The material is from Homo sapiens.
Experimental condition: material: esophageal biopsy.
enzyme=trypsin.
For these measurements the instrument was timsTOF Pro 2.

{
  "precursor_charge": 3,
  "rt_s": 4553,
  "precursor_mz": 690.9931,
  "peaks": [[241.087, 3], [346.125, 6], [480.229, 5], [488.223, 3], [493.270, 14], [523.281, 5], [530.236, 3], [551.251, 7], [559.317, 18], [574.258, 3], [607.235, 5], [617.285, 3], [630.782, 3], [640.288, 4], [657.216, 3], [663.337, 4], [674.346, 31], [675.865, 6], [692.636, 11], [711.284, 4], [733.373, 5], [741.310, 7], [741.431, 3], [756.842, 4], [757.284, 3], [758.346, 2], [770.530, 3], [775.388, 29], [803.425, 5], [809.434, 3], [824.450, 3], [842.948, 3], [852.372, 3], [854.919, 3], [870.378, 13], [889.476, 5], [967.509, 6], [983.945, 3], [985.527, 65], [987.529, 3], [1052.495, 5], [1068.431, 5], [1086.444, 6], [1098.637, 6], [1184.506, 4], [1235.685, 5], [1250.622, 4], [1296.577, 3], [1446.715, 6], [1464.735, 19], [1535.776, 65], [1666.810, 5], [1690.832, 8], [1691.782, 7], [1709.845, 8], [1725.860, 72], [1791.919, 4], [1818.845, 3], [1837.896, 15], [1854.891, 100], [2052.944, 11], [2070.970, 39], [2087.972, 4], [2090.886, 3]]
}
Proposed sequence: SEEW[Trp->Kynurenin]ADNHLPLTDAELAR, probability 90%
Elemental formula: C88H135N25O33
Calculated mass: 2069.9654 Da
Share of listed intensity explained: 74%
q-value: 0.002
Protein: Perilipin-3 (PLIN3, O60664)
Position in protein: 196-213
Protein's organism: Homo sapiens
Observed mass: 2069.957 Da
Peaks accounted for:
1854.891 y(16)
1725.860 y(15)
1535.776 y(14)
985.527 y(9)
2070.970 p
674.346 y(6)
775.388 y(7)
1464.735 y(13)
559.317 y(5)
1837.896 y(16)-17
493.270 y(9)(2+)
1098.637 y(10)
1086.444 b(9)
967.509 y(9)-18
1446.715 y(13)-18
346.125 b(3)
1235.685 y(11)
607.235 b(5)
1068.431 b(9)-18
640.288 b(11)-17(2+)
756.842 b(13)(2+)
1296.577 b(11)
854.919 y(15)-17(2+)
983.945 y(17)-17(2+)